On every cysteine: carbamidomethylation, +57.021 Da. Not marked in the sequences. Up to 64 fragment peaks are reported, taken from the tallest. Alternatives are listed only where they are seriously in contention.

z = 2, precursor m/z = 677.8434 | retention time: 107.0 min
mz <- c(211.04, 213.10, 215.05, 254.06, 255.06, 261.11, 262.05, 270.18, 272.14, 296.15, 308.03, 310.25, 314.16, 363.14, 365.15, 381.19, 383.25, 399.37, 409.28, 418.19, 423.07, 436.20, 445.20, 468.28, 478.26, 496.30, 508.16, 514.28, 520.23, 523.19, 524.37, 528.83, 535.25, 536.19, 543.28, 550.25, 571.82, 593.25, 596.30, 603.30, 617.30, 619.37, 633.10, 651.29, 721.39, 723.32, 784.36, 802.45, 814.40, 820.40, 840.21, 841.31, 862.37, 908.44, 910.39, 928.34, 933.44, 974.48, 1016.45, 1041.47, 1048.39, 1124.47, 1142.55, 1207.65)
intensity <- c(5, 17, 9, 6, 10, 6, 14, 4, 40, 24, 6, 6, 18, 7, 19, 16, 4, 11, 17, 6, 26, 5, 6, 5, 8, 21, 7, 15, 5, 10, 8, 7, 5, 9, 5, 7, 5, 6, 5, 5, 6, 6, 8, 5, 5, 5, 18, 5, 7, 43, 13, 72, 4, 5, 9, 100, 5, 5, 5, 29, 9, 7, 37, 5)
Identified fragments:
y8	928.34
y7	841.31
y10	1142.55
y9	1041.47
b3-H2O	296.15
b5-H2O	496.30
y6	784.36
b3	314.16
b4-H2O	409.28
b2	213.10
b5	514.28
y2	262.05
a4	399.37
y4	523.19
y8-H2O	910.39
y10-H2O	1124.47
b8-H2O	814.40
y3	363.14
y10++	571.82
a6	543.28
b9-H2O	974.48
Likeliest peptide: VLTLSGNFCTDK (confident, 99%)
PTMs: only the fixed ones
Molecular formula: C58H95N15O20S
Precursor error: +9.1 ppm
Cleavages seen: 8 of 11
Stretches of unproven order: V1-L2, N7-F8, D11-K12

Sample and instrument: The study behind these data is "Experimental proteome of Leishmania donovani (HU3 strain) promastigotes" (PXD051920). The analysed material came from Leishmania donovani. Mid-log promastigotes lysed in SDS/urea buffer; S-Trap trypsin digestion or short-run SDS-PAGE in-gel digestion with trypsin or chymotrypsin; C18 desalting; nanoLC (180 min gradient, C18) on LTQ-Orbitrap Velos Pro, top-20 DDA with dynamic exclusion. The sample: strain: HU3; material: promastigote cells; time: mid-logarithmic growth phase; medium: RPMI with 10% fetal bovine serum and hemin. Proteolysis was carried out with trypsin. Instrument: LTQ Orbitrap Velos. MS2 resolution: low (0.5 m/z tolerance).